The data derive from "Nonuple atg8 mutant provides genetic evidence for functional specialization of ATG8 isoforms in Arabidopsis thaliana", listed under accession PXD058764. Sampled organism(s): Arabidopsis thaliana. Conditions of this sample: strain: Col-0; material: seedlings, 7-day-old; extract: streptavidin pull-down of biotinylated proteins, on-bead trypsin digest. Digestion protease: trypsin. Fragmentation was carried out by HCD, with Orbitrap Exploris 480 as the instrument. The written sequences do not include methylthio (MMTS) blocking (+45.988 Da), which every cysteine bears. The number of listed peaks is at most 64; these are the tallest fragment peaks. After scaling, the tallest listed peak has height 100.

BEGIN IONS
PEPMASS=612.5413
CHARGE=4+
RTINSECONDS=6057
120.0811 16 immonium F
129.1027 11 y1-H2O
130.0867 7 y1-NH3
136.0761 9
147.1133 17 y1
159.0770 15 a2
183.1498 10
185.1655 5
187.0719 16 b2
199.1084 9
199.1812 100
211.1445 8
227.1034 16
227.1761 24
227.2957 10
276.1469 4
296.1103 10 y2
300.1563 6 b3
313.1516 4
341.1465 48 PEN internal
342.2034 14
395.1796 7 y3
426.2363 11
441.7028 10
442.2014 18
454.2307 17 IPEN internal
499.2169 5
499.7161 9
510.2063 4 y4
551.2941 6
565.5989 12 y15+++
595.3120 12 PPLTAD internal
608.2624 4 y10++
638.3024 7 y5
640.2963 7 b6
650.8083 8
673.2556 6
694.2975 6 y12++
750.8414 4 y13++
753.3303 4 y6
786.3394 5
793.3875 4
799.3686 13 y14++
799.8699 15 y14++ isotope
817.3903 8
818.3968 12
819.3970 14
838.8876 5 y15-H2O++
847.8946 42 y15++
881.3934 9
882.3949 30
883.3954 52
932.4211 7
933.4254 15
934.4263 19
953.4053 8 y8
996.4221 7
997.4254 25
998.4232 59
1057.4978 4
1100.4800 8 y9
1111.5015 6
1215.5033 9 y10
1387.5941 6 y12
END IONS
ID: DAIPENLPPLTADFAEDKDVCK, 99%
Modifications: only the fixed ones
Monoisotopic mass: 2446.1396 Da
Precursor error: -1.4 ppm
Matched intensity: 37%
Protein match: Albumin (ALB, P02769)
Protein positions: 319-340
Taxon: Bos taurus
Precursor neutral mass: 2446.136 Da
Residues the ladder does not order: D1-A2, P4-N6, T11-A12, A15-E16